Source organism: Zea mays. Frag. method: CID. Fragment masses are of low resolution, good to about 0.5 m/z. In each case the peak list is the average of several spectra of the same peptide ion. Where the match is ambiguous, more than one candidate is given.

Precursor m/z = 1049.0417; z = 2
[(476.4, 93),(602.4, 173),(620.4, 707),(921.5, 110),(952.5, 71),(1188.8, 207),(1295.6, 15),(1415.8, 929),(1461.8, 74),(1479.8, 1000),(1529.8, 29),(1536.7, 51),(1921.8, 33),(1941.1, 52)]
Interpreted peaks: [(476.4, "a2"), (602.4, "b3-NH3"), (1461.8, "y11-NH3")]
Match: [+229.1629]-NC[+57.0215]DPEGPLM[+15.9949]LYVSK[+229.1629]
Chance of being right: 60%
Lower-ranked matches: none of these (40%)